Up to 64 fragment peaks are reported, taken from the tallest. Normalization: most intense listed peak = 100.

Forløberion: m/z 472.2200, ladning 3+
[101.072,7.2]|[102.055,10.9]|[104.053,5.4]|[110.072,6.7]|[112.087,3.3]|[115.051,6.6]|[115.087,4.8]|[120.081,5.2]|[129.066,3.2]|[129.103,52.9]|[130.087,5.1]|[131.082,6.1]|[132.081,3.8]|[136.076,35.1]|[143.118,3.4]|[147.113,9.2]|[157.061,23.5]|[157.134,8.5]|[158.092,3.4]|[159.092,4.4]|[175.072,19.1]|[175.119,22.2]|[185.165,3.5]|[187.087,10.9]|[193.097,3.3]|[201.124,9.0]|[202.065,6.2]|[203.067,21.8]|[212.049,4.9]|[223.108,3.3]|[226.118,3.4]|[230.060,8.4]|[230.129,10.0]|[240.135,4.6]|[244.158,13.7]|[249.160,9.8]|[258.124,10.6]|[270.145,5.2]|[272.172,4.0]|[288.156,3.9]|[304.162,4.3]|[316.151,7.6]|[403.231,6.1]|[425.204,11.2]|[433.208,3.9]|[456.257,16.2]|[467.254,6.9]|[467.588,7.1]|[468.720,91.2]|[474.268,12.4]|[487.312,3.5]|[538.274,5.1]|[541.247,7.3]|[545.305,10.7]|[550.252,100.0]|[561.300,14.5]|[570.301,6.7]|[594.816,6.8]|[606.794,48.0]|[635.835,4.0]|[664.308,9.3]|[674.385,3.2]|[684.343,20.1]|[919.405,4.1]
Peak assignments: 175.119: y1 +R, 487.312: y4 +RVG, 244.158: y4^2, 425.204: y7^2 +SC[Carbamidomethyl]D, 468.720: y8^2 +S, 550.252: y9^2 +Y, 606.794: y10^2 +L, 664.308: y11^2 +D, 203.067: b2 +SD, 316.151: b3 +L, 158.092: y1-NH3, 919.405: y8-NH3, 541.247: y9-H2O^2, 175.072: a2, 288.156: a3, 112.087: immonium R-NH3, 136.076: immonium Y
Likeliest peptide: SDLYSSC[Carbamidomethyl]DRVGR
P(correct): 99%
Modified residues: carbamidomethylation on C7 | Elemental formula: C56H91N19O22S | Calculated mass: 1413.6307 Da | Precursor error: +5.3 ppm | Protein match: RNA binding motif protein, X-linked-like-1 (RBMXL1, Q96E39) | Location: 332-343 | Species: Homo sapiens | Precursor neutral mass: 1413.638 Da | Order not shown by the fragments: S6-D8, R9-G11
Likely co-fragmented peptide: KEVKEELSAVER (3+, m/z 472.93): 304.162: y2, 403.231: y3, 474.268: y4, 561.300: y5, 674.385: y6

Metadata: Derived from Homo sapiens. Sample details: strain: K562; material: nuclear fraction; extract: total protein; method: nanoLC-MS/MS Q Exactive Plus, data-dependent. The enzyme used for digestion was trypsin. Fragmentation = HCD.